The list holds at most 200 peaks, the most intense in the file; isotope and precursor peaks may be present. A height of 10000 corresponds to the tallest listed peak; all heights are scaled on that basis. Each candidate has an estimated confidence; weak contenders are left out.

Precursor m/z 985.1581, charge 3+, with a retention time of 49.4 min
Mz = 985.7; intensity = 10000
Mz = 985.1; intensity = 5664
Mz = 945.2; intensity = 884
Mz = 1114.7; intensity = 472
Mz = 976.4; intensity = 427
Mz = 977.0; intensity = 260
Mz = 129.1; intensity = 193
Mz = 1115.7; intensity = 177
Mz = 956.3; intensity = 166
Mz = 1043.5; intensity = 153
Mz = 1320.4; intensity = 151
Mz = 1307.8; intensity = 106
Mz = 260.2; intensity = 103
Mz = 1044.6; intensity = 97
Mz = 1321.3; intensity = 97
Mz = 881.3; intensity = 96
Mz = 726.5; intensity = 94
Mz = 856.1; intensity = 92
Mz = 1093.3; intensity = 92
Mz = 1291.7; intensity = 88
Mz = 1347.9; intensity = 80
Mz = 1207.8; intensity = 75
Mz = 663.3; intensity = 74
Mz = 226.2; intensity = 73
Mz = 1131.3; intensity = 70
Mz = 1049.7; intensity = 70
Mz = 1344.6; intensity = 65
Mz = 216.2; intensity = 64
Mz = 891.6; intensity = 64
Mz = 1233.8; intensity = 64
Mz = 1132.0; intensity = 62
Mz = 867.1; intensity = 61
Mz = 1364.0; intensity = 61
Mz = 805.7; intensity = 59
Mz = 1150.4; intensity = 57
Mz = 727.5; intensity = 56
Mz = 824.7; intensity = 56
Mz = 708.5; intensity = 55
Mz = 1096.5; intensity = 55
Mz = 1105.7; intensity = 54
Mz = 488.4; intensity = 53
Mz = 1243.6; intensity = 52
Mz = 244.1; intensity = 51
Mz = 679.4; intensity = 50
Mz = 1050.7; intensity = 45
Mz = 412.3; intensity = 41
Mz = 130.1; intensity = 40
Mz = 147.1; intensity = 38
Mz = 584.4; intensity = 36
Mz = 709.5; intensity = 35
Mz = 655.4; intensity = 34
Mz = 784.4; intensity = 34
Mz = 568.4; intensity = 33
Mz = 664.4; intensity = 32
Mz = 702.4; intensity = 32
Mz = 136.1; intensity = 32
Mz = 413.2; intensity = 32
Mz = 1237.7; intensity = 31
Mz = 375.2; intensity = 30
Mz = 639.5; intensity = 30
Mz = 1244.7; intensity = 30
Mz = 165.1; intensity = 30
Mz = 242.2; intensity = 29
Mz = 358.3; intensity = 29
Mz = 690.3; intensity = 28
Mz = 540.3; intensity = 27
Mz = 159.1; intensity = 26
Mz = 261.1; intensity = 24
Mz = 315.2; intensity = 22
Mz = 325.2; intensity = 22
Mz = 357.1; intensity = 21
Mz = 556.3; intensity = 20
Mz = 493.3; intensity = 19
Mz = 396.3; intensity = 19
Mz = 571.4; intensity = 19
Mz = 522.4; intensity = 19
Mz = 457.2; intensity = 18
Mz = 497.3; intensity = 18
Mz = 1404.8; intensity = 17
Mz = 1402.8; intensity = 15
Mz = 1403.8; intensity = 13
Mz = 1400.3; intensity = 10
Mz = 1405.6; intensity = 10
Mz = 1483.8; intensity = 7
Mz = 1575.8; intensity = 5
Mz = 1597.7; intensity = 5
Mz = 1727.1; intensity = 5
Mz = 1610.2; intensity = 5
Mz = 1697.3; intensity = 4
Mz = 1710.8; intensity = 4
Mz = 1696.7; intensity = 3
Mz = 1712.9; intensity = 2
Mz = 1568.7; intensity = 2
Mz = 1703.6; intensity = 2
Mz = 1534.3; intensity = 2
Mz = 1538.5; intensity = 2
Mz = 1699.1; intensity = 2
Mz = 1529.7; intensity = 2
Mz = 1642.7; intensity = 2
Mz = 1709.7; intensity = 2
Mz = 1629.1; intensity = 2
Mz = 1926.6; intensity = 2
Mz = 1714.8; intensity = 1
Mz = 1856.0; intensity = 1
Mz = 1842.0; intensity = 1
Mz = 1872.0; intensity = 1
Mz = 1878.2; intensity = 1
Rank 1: VSKPKWPPEDDVCKTEAPEDVDLDLK
ID confidence: near certain, 99%
Modified residues: none; Calculated monoisotopic mass: 2952.4427 Da; Cleavages seen: 14 of 25; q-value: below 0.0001; Organism: Mus musculus; Neutral mass: 2952.452 Da; Residues the ladder does not order: V1-K3, P7-E9, D10-V12, C13-K14, E16-A17, P18-D20, V21-D22
Explained peaks:
129.1 → y1-H2O
956.3 → b17^2
1043.5 → y9
1320.4 → y23^2
260.2 → y2
1044.6 → y9 13C
726.5 → b6
856.1 → b15^2
1347.9 → b24^2
1207.8 → y21^2
1049.7 → b9
1344.6 → y12
1233.8 → b22^2
727.5 → b6 13C
708.5 → b6-H2O
1096.5 → y10-H2O
1105.7 → y20-H2O^2
488.4 → y4
1243.6 → y11
1050.7 → b9 13C
412.3 → b4
147.1 → y1
702.4 → y6
375.2 → y3
1244.7 → y11 13C
242.2 → y2-H2O
358.3 → y3-NH3
540.3 → b5
315.2 → b3
1575.8 → y14

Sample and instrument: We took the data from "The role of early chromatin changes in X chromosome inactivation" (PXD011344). Source species: Mus musculus. Experimental condition: strain: TX1072 female embryonic stem cell line or derived clone; material: embryonic stem cell nuclear extract; extract: anti-FLAG immunoprecipitation, on-bead digest. The protease here was trypsin. Recorded with HCD fragmentation (instrument: Orbitrap Fusion). The fragment scans are low resolution (about ±0.5 m/z).